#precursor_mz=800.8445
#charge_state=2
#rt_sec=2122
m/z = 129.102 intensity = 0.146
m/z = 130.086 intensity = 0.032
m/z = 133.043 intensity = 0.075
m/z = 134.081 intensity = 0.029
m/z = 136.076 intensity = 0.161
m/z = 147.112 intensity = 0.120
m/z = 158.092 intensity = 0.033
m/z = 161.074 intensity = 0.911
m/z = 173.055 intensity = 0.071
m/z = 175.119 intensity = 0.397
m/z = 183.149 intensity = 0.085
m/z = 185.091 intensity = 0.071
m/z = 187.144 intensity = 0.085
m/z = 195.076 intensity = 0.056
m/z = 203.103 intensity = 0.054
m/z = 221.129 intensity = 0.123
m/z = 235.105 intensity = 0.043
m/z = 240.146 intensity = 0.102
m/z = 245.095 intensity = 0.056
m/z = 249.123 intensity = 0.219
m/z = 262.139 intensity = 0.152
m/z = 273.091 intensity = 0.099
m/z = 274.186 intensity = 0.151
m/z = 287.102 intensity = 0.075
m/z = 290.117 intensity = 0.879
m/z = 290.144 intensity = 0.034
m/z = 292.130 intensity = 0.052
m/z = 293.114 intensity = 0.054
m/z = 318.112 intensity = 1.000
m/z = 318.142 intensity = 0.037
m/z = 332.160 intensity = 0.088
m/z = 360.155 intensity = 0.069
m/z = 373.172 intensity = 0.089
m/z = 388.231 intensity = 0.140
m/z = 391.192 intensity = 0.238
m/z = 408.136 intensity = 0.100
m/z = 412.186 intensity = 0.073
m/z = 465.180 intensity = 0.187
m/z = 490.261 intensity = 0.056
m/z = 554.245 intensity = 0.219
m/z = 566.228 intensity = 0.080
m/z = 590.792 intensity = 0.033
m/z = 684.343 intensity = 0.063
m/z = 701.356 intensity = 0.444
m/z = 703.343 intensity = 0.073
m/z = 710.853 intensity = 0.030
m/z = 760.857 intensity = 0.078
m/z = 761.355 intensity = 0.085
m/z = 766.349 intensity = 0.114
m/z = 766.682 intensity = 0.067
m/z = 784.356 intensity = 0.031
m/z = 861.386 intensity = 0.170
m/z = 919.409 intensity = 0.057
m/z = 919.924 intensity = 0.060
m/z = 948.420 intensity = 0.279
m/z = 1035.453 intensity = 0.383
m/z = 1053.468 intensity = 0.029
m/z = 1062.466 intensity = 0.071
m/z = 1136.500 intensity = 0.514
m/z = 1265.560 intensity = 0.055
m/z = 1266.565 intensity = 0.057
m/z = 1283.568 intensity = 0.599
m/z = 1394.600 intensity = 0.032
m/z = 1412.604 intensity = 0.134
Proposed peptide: [+57.0215]-MEFTSSC[+57.0215]PNVSER [65%]; else M[+57.0215]EFTSSC[+57.0215]PNVSER [25%]
These differ only in where the modification sits.
Protein match: Beta-crystallin A3 (CRYBA1, P05813) | Protein positions: 46-58 | Organism: Homo sapiens
Assigned peaks, assuming the first:
- 133.043: Imm-C(cam)
- 158.092: y1-NH3
- 161.074: a1
- 175.119: y1
- 221.129: FT-CO internal
- 249.123: FT internal
- 290.117: a2
- 318.112: b2
- 391.192: y3
- 465.180: b3
- 490.261: y4
- 566.228: b4
- 701.356: y6
- 861.386: y7
- 948.420: y8
- 1035.453: y9
- 1136.500: y10
- 1265.560: y11-H2O
- 1266.565: y11-H2O 13C
- 1283.568: y11
- 1394.600: y12-H2O
- 1412.604: y12

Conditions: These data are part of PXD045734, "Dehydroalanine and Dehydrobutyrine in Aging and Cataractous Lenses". Organism(s): Homo sapiens. Experimental condition: material: lens fiber cells; extract: urea-insoluble fraction; lens region: outer nucleus. Protease for the digest: trypsin. Spectra from Q Exactive, fragmentation method HCD.